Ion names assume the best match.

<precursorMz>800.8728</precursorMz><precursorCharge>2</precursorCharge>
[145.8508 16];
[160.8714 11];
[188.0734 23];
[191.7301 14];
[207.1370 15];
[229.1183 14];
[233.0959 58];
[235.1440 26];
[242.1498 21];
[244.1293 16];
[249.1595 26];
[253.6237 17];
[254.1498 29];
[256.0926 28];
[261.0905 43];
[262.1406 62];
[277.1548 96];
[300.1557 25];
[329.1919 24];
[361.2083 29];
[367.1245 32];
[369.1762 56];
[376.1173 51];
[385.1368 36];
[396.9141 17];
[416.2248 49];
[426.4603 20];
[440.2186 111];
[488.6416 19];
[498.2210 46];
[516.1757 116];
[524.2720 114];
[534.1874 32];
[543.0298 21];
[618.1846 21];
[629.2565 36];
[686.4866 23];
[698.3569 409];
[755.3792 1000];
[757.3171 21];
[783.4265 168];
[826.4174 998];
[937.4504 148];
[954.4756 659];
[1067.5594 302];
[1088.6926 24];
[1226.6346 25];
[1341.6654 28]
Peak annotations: 233.0959 is a2, 242.1498 is int(LQ), 261.0905 is b2, 329.1919 is y3, 376.1173 is b3, 416.2248 is y4, 516.1757 is b5-H2O, 534.1874 is b5, 629.2565 is b6-H2O, 698.3569 is y8, 755.3792 is y9, 757.3171 is b7-H2O, 826.4174 is y10, 937.4504 is y11-NH3, 954.4756 is y11, 1067.5594 is y12
Best hit: MEDGTLQAGPGGASGPR
Match confidence: confident
Chemical formula: C64H105N21O25S; Calculated monoisotopic mass: 1599.7311 Da; Matched intensity: 77%; Bond coverage: 9 of 16; From protein: DNA polymerase subunit gamma-1 (Polg, P54099); Location: 753-769; Organism: Mus musculus; Order taken from the database: M1-E2, G4-T5, P10-A13, G15-R17

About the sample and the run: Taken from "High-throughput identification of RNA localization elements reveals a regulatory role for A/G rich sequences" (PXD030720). Taxonomy: Mus musculus. Sample details: material: RNA pull-down eluate from differentiated neuronal cell lysate; extract: desthiobiotinylated RNA affinity purification. Proteolytic enzyme: trypsin. Mass spectrometer: Q Exactive HF. Peaks come from MaxQuant's processed lists, in which most multiply charged fragments are given as 1+.